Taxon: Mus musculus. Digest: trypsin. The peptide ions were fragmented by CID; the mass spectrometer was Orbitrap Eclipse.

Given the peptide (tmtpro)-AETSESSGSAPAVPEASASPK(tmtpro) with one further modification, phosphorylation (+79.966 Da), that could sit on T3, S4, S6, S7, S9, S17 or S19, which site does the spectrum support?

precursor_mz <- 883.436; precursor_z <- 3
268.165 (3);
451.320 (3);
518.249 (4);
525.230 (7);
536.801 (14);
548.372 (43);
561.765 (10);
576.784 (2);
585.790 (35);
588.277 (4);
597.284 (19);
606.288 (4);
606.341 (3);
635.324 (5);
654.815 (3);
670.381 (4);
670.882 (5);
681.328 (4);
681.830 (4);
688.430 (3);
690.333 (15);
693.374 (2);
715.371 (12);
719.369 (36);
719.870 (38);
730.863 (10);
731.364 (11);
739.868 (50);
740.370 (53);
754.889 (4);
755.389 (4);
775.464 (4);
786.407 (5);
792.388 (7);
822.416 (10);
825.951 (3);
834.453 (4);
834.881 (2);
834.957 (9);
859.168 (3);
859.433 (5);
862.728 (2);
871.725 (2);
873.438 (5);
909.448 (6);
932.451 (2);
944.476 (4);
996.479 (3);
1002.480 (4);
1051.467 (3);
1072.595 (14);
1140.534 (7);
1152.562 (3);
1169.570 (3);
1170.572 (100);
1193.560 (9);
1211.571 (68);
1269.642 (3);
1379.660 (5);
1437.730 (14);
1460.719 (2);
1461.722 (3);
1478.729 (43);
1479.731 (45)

The site of modification is S19; the peptide is (tmtpro)-AETSESSGSAPAVPEASAS(ph)PK(tmtpro). There is a fit between y3 at 715.371 and y4 at 786.407 and S19, and none between y3 at 715.371 and y4 at 786.407 and S17. A fit to y8 at 1170.572, b10 at 1211.571 and b13 at 1478.729 is obtained with S19 and not with S9. Fits S19, not S7: y8 at 1170.572, b10 at 1211.571 and b13 at 1478.729.

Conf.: confident, 99%
What each peak is: 451.320 (y1 +K(tmtpro)) | 548.372 (y2 +P) | 715.371 (y3 +S(ph)) | 786.407 (y4 +A) | 873.438 (y5 +S) | 944.476 (y6 +A) | 1170.572 (y8 +PE) | 585.790 (y8²⁺) | 1269.642 (y9 +V) | 635.324 (y9²⁺) | 1437.730 (y11 +PA) | 719.369 (y11²⁺) | 754.889 (y12²⁺ +A) | 606.341 (b3 +(tmtpro)-AET) | 693.374 (b4 +S) | 822.416 (b5 +E) | 909.448 (b6 +S) | 996.479 (b7 +S) | 1140.534 (b9 +GS) | 1211.571 (b10 +A) | 1379.660 (b12 +PA) | 1478.729 (b13 +V) | 688.430 (y4-H3PO4) | 775.464 (y5-H3PO4) | 1072.595 (y8-H3PO4) | 1152.562 (y8-H2O) | 536.801 (y8-H3PO4²⁺) | 576.784 (y8-H2O²⁺) | 670.381 (y11-H3PO4²⁺) | 1193.560 (b10-H2O) | 1460.719 (b13-H2O) | 268.165 (internal-PAV) | 670.882 (y11-H3PO4²⁺+i) | 719.870 (y11²⁺+i) | 755.389 (y12²⁺+i) | 1461.722 (b13-H2O+i) | 1479.731 (b13+i)